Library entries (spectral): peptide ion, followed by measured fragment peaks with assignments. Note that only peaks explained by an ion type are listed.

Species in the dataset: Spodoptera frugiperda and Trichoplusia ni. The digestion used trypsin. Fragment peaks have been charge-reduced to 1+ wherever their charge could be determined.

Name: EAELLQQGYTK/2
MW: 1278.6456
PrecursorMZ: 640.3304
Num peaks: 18
129.103 13 y1-H2O
147.113 10 y1
173.092 18 a2
183.077 16 b2-H2O
201.087 14 b2
221.093 9 internal-GY
248.160 13 y2
312.119 36 b3-H2O
330.129 32 b3
425.206 16 b4-H2O
468.247 38 y4
579.274 14 y5-NH3
596.305 15 y5
707.344 48 y6-NH3
724.367 51 y6
837.445 100 y7
950.549 29 y8
1079.579 15 y9
Confidence in the match: confident

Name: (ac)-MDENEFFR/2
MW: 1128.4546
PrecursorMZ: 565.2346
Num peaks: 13
120.081 9 F immonium
146.064 43 a1
174.058 39 b1
175.119 22 y1
217.081 9 internal-DE-CO
245.076 21 internal-DE
289.084 8 b2
322.187 27 y2
469.257 25 y3
598.297 20 y4
712.341 57 y5
841.384 39 y6
956.415 100 y7
Confidence in the match: confident

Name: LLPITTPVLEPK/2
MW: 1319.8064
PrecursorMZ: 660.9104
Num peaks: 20
129.103 8 y1-H2O
183.150 47 internal-LP-CO
197.130 3 internal-PV
199.181 18 a2
211.145 23 internal-LP
226.156 3 y2-H2O
227.175 7 b2
244.166 19 y2
312.192 9 internal-PIT
355.199 5 y3-H2O
373.209 3 y3
413.241 5 internal-PITT
439.257 10 internal-PVLE
486.289 5 y4
682.415 36 y6
783.462 20 y7
884.510 100 y8
997.594 21 y9
1076.639 9 y10-H2O
1094.649 71 y10
Confidence in the match: confident